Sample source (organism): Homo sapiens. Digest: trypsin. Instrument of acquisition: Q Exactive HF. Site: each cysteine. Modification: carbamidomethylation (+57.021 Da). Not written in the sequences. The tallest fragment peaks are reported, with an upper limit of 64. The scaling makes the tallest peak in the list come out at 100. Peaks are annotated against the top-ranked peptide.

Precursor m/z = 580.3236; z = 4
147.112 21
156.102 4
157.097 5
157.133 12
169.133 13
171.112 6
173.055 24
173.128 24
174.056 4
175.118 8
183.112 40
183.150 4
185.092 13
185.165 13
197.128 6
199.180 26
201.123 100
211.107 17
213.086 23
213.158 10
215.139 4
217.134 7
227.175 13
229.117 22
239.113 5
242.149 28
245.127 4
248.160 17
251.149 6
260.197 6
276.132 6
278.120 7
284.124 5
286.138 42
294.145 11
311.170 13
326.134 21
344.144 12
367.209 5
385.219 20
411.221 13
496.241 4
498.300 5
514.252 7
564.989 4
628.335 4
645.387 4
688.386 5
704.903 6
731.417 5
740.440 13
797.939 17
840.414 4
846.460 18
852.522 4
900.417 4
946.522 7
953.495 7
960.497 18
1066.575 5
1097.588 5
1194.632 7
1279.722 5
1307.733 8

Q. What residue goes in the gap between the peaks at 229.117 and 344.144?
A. Gap: 115.027 | Match: aspartate (D) | Residue mass: 115.027

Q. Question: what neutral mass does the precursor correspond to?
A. That works out to 2317.265 Da: (m/z − 1.00728) × 4.

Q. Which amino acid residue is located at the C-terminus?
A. Lysine (K).

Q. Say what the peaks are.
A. 147.112 = y1, 248.160 = y2, 385.219 = y3, 498.300 = y4, 852.522 = y7, 740.440 = y13^2, 797.939 = y14^2, 846.460 = y15^2, 229.117 = b2, 344.144 = b3, 514.252 = b5, 367.209 = y3-H2O, 645.387 = y11-H2O^2, 731.417 = y13-H2O^2, 211.107 = b2-H2O, 326.134 = b3-H2O, 496.241 = b5-H2O, 201.123 = a2, 284.124 = int PDA, 286.138 = int DIG

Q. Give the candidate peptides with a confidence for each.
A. EVDIGIPDATGRLEILQIHTK [99%]

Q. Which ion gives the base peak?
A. Peak at m/z 201.123, assigned a2: the first 2 residues (EV), charge 1+, minus CO.

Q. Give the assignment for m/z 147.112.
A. Peak m/z 147.112 -> y1: the last residue (K), charge 1+.